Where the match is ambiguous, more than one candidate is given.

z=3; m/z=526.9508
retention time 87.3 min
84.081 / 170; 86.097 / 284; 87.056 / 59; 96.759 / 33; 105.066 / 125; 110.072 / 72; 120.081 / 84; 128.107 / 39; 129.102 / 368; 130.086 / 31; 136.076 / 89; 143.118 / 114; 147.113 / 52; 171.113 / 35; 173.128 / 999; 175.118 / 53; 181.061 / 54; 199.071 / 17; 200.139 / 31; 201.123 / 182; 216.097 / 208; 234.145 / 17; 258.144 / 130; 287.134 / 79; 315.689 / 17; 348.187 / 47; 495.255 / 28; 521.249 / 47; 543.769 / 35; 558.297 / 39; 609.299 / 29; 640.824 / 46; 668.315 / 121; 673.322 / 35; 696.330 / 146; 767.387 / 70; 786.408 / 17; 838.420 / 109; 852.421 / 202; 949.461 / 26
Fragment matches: 86.097 imm. L/I, 84.081 imm. K-NH3, 143.118 a2, 136.076 imm. Y, 110.072 imm. H, 87.056 imm. N, 175.118 y1, 640.824 y11²⁺, 558.297 y5, 543.769 y9²⁺, 673.322 y6, 171.113 b2, 786.408 y7, 315.689 b6²⁺
Match: GIKPPHYLDTPNAR (99%)
PTMs: none; Error: -0.5 ppm; Backbone bonds with an ion: 8 of 13; Protein match: Uncharacterized protein (TRIADDRAFT_24598, B3RUE9); Protein positions: 334-347; Precursor neutral mass: 1577.831 Da
Probable second peptide in the scan: SQAVFSQMR/2 at m/z 527.26, with 216.097 b2, 287.134 b3, 521.249 y4, 668.315 y5, 767.387 y6, 838.420 y7

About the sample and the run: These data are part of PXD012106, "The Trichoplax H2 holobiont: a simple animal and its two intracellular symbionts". Species of origin: Trichoplax sp. H2. The sample: material: whole animals. The peptides result from digestion with trypsin. Acquisition: HCD on Q Exactive.